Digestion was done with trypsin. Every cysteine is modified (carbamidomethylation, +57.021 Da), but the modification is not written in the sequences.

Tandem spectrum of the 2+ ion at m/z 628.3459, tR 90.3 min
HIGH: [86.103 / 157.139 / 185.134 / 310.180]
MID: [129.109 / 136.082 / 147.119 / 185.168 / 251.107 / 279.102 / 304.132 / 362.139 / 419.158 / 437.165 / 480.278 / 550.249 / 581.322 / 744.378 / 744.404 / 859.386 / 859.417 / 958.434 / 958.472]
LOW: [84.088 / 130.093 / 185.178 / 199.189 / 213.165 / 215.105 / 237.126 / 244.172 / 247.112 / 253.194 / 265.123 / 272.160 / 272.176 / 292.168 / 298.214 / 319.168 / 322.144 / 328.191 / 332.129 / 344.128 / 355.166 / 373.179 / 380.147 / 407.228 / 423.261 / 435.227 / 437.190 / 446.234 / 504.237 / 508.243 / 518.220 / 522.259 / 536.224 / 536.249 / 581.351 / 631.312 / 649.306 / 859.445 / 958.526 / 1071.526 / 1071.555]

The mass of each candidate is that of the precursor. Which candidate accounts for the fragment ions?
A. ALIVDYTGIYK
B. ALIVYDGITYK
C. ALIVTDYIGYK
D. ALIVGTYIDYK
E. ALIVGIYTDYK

Final answer: A, ALIVDYTGIYK.

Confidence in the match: almost certain
Fragment ions:
| m/z | ion |
|---|---|
| 157.139 | a_2 |
| 185.134 | b_2 |
| 272.160 | int. TGI |
| 292.168 | y_2-H2O |
| 298.214 | b_3 |
| 304.132 | int. YTG-H2O |
| 310.180 | y_2 |
| 322.144 | int. YTG |
| 328.191 | int. IVD |
| 362.139 | int. DYT-H2O |
| 380.147 | int. DYT |
| 423.261 | y_3 |
| 435.227 | int. YTGI |
| 437.165 | int. DYTG |
| 480.278 | y_4 |
| 581.322 | y_5 |
| 744.404 | y_6 |
| 859.417 | y_7 |
| 958.472 | y_8 |
| 1071.555 | y_9 |